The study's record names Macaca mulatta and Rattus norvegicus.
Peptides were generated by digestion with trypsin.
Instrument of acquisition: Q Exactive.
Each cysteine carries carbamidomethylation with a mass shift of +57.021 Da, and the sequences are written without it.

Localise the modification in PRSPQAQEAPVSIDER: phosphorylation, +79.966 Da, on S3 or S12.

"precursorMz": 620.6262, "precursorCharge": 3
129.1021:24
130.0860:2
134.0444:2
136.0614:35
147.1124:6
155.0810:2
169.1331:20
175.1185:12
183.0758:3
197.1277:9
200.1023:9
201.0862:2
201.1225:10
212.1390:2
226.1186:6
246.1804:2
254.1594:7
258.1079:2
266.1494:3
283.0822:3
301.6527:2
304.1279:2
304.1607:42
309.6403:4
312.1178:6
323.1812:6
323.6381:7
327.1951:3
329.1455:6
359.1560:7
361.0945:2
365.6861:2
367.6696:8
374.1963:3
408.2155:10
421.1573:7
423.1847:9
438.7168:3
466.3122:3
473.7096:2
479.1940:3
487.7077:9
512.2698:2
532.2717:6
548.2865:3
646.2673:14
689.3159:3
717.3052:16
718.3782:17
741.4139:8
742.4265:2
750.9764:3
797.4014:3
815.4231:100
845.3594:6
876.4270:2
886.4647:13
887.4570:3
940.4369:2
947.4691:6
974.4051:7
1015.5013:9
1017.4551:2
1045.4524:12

A modification at S3 accounts for b(6) at 717.3052, y(6) at 718.3782 and y(7) at 815.4231, whereas one at S12 does not. It is on S3, making the peptide PRS[Phospho]PQAQEAPVSIDER.

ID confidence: secure, 99%
Annotation: {"815.4231": "y(7)", "304.1607": "y(2)", "169.1331": "internal PV-CO", "718.3782": "y(6)", "717.3052": "b(6)", "646.2673": "b(5)", "886.4647": "y(8)", "175.1185": "y(1)", "1045.4524": "b(9)", "201.1225": "internal SI", "408.2155": "y(7)^2+", "197.1277": "internal PV", "1015.5013": "y(9)", "423.1847": "b(7)^2+", "200.1023": "internal QA", "487.7077": "b(8)^2+", "323.6381": "b(5)^2+", "974.4051": "b(8)", "254.1594": "b(2)", "359.1560": "b(6)^2+", "421.1573": "b(3)", "532.2717": "y(4)", "947.4691": "b(9)-H3PO4", "323.1812": "b(3)-H3PO4", "329.1455": "internal AQE", "845.3594": "b(7)", "226.1186": "internal PQ", "438.7168": "b(8)-H3PO4^2+", "479.1940": "b(8)-NH3^2+", "374.1963": "b(7)-H3PO4^2+", "183.0758": "internal EA-H2O", "689.3159": "a(6)", "548.2865": "b(5)-H3PO4", "876.4270": "b(8)-H3PO4", "1017.4551": "a(9)", "201.0862": "internal EA", "512.2698": "internal PVSID", "258.1079": "internal QE"}